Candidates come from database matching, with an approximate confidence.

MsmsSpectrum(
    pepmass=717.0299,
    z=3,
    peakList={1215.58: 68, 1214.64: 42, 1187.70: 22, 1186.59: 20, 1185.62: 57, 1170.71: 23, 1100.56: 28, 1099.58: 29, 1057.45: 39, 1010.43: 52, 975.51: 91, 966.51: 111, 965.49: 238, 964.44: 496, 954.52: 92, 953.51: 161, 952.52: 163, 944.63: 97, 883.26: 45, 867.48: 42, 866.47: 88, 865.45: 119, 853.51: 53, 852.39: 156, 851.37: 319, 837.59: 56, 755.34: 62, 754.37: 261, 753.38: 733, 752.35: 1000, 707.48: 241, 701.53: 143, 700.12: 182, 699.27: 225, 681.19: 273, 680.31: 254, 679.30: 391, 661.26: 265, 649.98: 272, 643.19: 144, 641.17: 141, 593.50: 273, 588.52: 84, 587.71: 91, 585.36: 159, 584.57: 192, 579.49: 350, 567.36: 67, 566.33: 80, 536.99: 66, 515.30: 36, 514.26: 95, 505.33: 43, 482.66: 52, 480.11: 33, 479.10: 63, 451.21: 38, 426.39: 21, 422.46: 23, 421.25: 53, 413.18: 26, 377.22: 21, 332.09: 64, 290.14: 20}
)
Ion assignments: {"426.39": "b8 2+", "482.66": "b9 2+", "593.50": "y9 2+", "649.98": "y10 2+", "679.30": "y17 3+", "680.31": "y5", "681.19": "b6", "699.27": "y11 2+", "752.35": "b7", "851.37": "b8", "852.39": "b8 iso1", "944.63": "y16 2+", "964.44": "b9", "965.49": "b9 iso1", "1185.62": "y9", "1186.59": "y9 iso1"}
Candidate: NFAKGYAVLYNEVWAFEK - 90%
Elemental formula: C104H145N23O27
Monoisotopic mass: 2148.0680 Da
Bond coverage: 7 of 17
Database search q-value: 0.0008
Source protein: Interferon-induced GTP-binding protein Mx2 (Mx2, Q9WVP9)
Protein positions: 414-431

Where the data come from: The study's record names Homo sapiens and Mus musculus. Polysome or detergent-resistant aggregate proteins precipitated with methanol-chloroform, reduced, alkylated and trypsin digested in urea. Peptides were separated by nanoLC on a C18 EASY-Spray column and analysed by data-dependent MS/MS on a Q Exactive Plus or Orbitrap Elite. Experimental condition: method: CID, ion trap MS/MS peak list (MaxQuant). Digest: trypsin. Fragment tolerance: 0.5 m/z.